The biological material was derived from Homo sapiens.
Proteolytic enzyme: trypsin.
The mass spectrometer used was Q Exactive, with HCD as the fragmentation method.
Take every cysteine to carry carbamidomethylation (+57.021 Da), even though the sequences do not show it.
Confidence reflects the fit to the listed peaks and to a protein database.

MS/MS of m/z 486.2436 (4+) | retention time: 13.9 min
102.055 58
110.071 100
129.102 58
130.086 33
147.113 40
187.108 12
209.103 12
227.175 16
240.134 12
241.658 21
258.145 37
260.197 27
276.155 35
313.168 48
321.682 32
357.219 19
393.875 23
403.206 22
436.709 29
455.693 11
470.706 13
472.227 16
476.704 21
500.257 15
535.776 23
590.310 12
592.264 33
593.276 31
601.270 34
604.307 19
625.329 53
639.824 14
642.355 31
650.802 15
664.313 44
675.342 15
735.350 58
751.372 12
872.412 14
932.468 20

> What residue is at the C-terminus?
Lysine, written K.

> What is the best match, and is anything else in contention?
KRELDVEEAHAASTEEK 0.99

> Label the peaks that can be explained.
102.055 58 imm(E)
110.071 100 imm(H)
129.102 58 y1-H2O+
130.086 33 y1-NH3+
147.113 40 y1+
187.108 12 ?
209.103 12 int AH
227.175 16 ?
240.134 12 ?
241.658 21 ?
258.145 37 y2-H2O+
260.197 27 ?
276.155 35 y2+
313.168 48 b5-NH3++
321.682 32 b5++
357.219 19 ?
393.875 23 ?
403.206 22 b10+++
436.709 29 y8++
455.693 11 ?
470.706 13 ?
472.227 16 y9++
476.704 21 ?
500.257 15 b8++
535.776 23 b9++
590.310 12 ?
592.264 33 y11-H2O++
593.276 31 y5+
601.270 34 y11++
604.307 19 b10++
625.329 53 b5-NH3+
639.824 14 b11++
642.355 31 b5+
650.802 15 y12++
664.313 44 y6+
675.342 15 b12++
735.350 58 y7+
751.372 12 ?
872.412 14 y8+
932.468 20 ?

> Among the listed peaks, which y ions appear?
y1, y2, y5, y6, y7, y8, y9, y11 and y12.